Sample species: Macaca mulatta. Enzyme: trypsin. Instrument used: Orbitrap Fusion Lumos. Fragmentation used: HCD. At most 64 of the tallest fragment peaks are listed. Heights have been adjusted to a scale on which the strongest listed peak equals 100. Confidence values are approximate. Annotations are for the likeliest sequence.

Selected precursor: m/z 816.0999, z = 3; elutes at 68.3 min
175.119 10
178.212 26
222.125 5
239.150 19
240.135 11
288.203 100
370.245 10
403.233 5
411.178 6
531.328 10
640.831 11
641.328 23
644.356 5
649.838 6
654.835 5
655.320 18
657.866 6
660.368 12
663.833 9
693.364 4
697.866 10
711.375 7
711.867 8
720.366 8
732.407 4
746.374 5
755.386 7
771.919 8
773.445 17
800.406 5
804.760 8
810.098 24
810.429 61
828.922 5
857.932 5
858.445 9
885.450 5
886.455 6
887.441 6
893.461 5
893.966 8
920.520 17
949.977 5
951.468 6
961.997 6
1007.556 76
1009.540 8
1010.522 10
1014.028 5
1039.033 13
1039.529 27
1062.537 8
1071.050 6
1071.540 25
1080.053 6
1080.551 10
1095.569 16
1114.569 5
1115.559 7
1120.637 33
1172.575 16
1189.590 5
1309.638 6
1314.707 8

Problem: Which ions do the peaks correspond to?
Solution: 175.119 y1, 288.203 y2, 403.233 y3, 531.328 y4, 660.368 y5, 773.445 y6, 920.520 y7, 1007.556 y8, 1120.637 y9, 1314.707 y11, 657.866 y11++, 771.919 y13++, 857.932 y15++, 893.461 y16++, 961.997 y17++, 1010.522 y18++, 1039.033 y19++, 1095.569 y20++, 370.245 b3, 732.407 b7, 1189.590 b12, 663.833 b13++, 720.366 b14++, 893.966 b17++, 1080.053 b20++, 239.150 b2-H2O, 240.135 b2-NH3, 644.356 b6-NH3, 886.455 b9-H2O, 887.441 b9-NH3, 1114.569 b11-H2O, 1115.559 b11-NH3, 1172.575 b12-NH3, 1309.638 b13-NH3, 654.835 b13-H2O++, 655.320 b13-NH3++, 711.375 b14-H2O++, 711.867 b14-NH3++, 755.386 b15-NH3++, 828.922 b16-NH3++, 885.450 b17-NH3++, 949.977 b18-NH3++, 1014.028 b19-NH3++, 1071.050 b20-H2O++, 1071.540 b20-NH3++, 810.098 p-H2O+++, 810.429 p-NH3+++, 1039.529 y19++ iso1, 1080.551 b20++ iso1

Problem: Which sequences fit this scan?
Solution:
1. QKLGPHAGDVEGHLSFLEKDLR (very high)